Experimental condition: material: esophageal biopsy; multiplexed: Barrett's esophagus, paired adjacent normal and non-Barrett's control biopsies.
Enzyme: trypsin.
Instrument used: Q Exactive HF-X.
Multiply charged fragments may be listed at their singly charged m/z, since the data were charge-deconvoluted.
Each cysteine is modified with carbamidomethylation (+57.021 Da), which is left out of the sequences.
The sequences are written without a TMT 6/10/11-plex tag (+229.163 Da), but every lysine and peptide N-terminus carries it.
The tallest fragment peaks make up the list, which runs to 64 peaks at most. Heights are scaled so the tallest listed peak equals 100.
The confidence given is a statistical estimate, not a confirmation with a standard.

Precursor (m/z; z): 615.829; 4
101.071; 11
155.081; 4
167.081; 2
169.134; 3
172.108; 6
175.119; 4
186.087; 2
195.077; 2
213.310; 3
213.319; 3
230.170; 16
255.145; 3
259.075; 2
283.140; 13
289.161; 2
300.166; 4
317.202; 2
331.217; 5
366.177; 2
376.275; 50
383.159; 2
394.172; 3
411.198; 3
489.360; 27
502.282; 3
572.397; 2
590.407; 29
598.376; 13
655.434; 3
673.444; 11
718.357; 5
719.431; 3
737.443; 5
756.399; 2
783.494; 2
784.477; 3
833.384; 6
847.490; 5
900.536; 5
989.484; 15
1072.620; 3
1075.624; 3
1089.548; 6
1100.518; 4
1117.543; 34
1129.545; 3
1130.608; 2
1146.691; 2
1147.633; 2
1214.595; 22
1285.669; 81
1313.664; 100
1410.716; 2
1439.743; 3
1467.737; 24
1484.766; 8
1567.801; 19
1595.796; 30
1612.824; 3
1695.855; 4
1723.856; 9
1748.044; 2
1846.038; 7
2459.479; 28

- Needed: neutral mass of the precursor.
  Multiplying (m/z − 1.00728) by 4 gives a neutral mass of 2459.287 Da.

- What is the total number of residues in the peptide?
  The peptide has 18 residues.

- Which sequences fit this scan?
  SGQSEDRQPVPGQQM(ox)TLK 0.99

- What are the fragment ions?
  1313.664 b_10 | 1285.669 a_10 | 376.275 y_1 | 1117.543 b_8 | 1595.796 b_13 | 590.407 y_3 | 489.360 y_2 | 1467.737 b_12 | 1214.595 b_9 | 1567.801 a_13 | 230.170 intact tag | 989.484 b_7 | 283.140 internal PGQ | 673.444 y_4-CH4SO | 101.071 immonium Q | 1723.856 b_14 | 833.384 b_6 | 1089.548 a_8 | 847.490 y_5-H2O | 718.357 b_5 | 737.443 y_4 | 1100.518 b_8-NH3 | 155.081 internal PG | 1695.855 a_14 | 502.282 b_3 | 411.198 internal PGQQ | 1439.743 a_12 | 719.431 y_4-H2O | 1130.608 y_8-NH3 | 1410.716 b_11 | 186.087 internal GQ | 572.397 y_3-H2O | 1147.633 y_8 | 317.202 b_1

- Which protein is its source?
  Complement C3 (C3, P01024), residues 567 to 584.

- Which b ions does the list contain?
  b1, b3, b5, b6, b7, b8, b9, b10, b11, b12, b13 and b14.

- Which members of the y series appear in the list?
  y1, y2, y3, y4 and y8.